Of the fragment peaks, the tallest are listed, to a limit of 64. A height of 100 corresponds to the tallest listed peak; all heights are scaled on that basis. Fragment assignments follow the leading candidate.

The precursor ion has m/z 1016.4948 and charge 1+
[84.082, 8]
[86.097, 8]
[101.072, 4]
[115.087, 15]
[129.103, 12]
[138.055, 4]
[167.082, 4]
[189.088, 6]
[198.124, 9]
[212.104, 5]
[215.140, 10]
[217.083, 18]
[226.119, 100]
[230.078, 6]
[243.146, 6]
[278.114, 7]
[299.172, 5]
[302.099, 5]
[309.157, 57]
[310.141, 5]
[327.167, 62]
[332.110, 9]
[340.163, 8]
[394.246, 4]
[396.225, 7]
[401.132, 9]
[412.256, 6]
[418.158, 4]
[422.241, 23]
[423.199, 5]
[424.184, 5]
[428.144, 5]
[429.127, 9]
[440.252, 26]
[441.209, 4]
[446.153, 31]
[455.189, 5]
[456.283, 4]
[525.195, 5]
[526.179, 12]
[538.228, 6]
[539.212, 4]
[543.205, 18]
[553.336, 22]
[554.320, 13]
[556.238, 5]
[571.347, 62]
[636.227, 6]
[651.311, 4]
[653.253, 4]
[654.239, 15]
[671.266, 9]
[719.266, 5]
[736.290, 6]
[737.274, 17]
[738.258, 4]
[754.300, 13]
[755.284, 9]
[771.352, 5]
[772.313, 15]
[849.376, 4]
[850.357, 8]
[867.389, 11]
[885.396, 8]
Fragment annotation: immonium L/I 86.097, immonium Q 101.072, a2 189.088, b2 217.083, internal-PQT-H2O 309.157, internal-PQT 327.167, b3 332.110, internal-NPQ 340.163, a4 418.158, b4-H2O 428.144, b4-NH3 429.127, internal-PQTL 440.252, internal-NPQT 441.209, b4 446.153, internal-DNPQ 455.189, y4-H2O 456.283, b5-H2O 525.195, b5-NH3 526.179, b5 543.205, y5-H2O 553.336, y5-NH3 554.320, y5 571.347, b6-H2O 653.253, b6-NH3 654.239, b6 671.266, b7-H2O 754.300, b7-NH3 755.284, b7 772.313, b8-H2O 867.389, b8 885.396
Leading candidate: SEDNPQTLL [0.99]
Modified residues: none | Elemental formula: C42H69N11O18 | Precursor mass error: +5.2 ppm | Matched intensity: 59% | Bond coverage: 7 of 8 | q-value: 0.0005 | Observed mass: 1015.488 Da | Order not fixed by the main ion series: S1-E2

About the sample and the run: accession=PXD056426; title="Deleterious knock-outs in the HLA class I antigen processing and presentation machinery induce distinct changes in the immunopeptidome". Species sampled: Homo sapiens. Recorded for this sample: strain: HAP1; material: cultured cells; extract: HLA class I immunopeptides (W6/32 immunoprecipitation). Protease: none. Instrument = Q Exactive HF; fragmentation = HCD.